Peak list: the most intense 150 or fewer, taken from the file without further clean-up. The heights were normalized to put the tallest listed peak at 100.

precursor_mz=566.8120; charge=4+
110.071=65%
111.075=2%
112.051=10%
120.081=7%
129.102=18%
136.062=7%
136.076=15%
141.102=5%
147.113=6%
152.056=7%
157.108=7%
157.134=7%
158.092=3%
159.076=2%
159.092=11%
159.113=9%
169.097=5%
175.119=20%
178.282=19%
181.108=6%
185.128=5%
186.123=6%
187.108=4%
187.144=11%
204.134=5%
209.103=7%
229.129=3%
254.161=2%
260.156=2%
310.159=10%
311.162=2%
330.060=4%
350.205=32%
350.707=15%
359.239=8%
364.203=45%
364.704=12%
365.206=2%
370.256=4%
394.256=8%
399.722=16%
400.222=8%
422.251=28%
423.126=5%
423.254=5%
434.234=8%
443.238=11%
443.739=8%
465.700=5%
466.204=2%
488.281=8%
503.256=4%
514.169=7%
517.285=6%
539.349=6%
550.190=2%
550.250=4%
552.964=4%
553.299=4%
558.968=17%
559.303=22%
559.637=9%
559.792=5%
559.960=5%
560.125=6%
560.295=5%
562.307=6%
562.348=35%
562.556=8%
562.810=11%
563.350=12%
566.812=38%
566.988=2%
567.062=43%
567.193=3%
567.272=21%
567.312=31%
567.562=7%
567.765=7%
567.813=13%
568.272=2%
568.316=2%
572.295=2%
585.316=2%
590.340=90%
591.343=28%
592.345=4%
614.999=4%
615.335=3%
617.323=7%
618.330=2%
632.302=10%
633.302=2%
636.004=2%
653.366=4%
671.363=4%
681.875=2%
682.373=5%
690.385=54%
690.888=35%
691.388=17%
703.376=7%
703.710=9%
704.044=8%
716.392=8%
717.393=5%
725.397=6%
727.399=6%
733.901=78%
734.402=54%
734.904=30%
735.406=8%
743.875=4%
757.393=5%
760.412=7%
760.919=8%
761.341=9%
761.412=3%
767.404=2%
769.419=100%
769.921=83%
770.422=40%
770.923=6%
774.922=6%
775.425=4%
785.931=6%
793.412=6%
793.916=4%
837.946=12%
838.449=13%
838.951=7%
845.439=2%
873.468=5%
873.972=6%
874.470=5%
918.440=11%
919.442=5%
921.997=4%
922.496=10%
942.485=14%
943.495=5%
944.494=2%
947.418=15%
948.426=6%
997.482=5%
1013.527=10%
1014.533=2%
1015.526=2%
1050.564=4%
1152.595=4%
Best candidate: RPPAPAHASPIRAPEVEELAR (confidence 0.99)
PTMs: none; Error: +0.2 ppm; Intensity explained: 75%; Bond coverage: 17 of 20; Species: Mus musculus; Precursor neutral mass: 2263.219 Da
Explained peaks: 175.119 (y1 +R), 359.239 (y3 +LA), 488.281 (y4 +E), 617.323 (y5 +E), 716.392 (y6 +V), 845.439 (y7 +E), 942.485 (y8 +P), 1013.527 (y9 +A), 585.316 (y10++ +R), 690.385 (y12++ +PI), 733.901 (y13++ +S), 769.419 (y14++ +A), 837.946 (y15++ +H), 558.968 (y15+++), 873.468 (y16++ +A), 921.997 (y17++ +P), 614.999 (y17+++), 703.376 (y20+++ +PPA), 254.161 (b2 +RP), 422.251 (b4 +PA), 260.156 (b5++ +P), 590.340 (b6 +A), 727.399 (b7 +H), 364.203 (b7++), 399.722 (b8++ +A), 443.238 (b9++ +S), 774.922 (b15++), 636.004 (b18+++ +VEE), 157.108 (y1-H2O), 158.092 (y1-NH3), 229.129 (y2-NH3), 1152.595 (y10-NH3), 681.875 (y12-NH3++), 760.412 (y14-H2O++), 434.234 (b9-H2O++), 653.366 (b13-NH3++), 394.256 (a4), 562.348 (a6), 562.307 (parent-H2O++++), 562.556 (parent-NH3++++), 566.812 (parent++++), 141.102 (internal PA-CO), 157.134 (internal LA-CO), 159.076 (internal AS), 169.097 (internal PA), 181.108 (internal AH-CO), 185.128 (internal LA), 209.103 (internal AH), 110.071 (Imm-H), 111.075 (Imm-H 13C), 364.704 (b7++ 13C), 365.206 (b7++ 13C2), 400.222 (b8++ 13C), 423.254 (b4 13C), 443.739 (b9++ 13C), 559.303 (y15+++ 13C), 559.637 (y15+++ 13C2), 562.810 (parent-NH3++++ 13C), 563.350 (a6 13C), 567.062 (parent++++ 13C), 567.312 (parent++++ 13C2), 567.562 (parent++++ 13C3), 591.343 (b6 13C), 592.345 (b6 13C2), 615.335 (y17+++ 13C), 618.330 (y5 13C), 690.888 (y12++ 13C), 691.388 (y12++ 13C2), 703.710 (y20+++ 13C), 704.044 (y20+++ 13C2), 717.393 (y6 13C), 734.402 (y13++ 13C), 734.904 (y13++ 13C2), 735.406 (y13++ 13C3), 760.919 (y14-H2O++ 13C), 769.921 (y14++ 13C), 770.422 (y14++ 13C2), 770.923 (y14++ 13C3), 775.425 (b15++ 13C), 838.449 (y15++ 13C), 838.951 (y15++ 13C2), 873.972 (y16++ 13C), 874.470 (y16++ 13C2), 943.495 (y8 13C), 944.494 (y8 13C2), 1014.533 (y9 13C)

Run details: The sample derives from Mus musculus. The enzyme used for digestion was trypsin. For these measurements the instrument was LTQ Orbitrap and fragmentation was done by HCD.